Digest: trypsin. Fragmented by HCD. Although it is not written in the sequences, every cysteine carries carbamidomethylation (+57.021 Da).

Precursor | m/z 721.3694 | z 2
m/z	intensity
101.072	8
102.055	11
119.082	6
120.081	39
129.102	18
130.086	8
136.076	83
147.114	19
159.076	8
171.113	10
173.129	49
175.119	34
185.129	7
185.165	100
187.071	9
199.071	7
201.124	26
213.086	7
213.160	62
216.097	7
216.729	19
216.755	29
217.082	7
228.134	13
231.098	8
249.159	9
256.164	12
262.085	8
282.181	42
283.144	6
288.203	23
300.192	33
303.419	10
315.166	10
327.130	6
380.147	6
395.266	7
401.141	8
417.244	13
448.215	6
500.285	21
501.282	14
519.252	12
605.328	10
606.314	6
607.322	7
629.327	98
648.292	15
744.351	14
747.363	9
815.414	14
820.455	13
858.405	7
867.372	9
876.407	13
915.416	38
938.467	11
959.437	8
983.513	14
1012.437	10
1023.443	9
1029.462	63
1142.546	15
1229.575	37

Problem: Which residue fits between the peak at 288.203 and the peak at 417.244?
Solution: They sit 129.041 apart, and that matches glutamate (E) (residue mass 129.043).

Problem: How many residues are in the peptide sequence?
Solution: A total of 13 residues.

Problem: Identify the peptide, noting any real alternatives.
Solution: VLSINGNDPDEIR
Confidence: confident, 99%

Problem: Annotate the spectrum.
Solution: 102.055 is immonium E | 173.129 is LS-CO internal | 175.119 is y1 | 185.165 is a2 | 201.124 is LS internal | 213.086 is DP internal | 213.160 is b2 | 228.134 is IN internal | 282.181 is b3-H2O | 288.203 is y2 | 300.192 is b3 | 315.166 is SIN internal | 327.130 is NDP internal | 395.266 is b4-H2O | 401.141 is NGND internal | 417.244 is y3 | 629.327 is y5 | 744.351 is y6 | 915.416 is y8 | 1012.437 is y9-NH3 | 1029.462 is y9 | 1142.546 is y10 | 1229.575 is y11

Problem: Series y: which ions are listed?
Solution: y1, y2, y3, y5, y6, y8, y9, y10 and y11.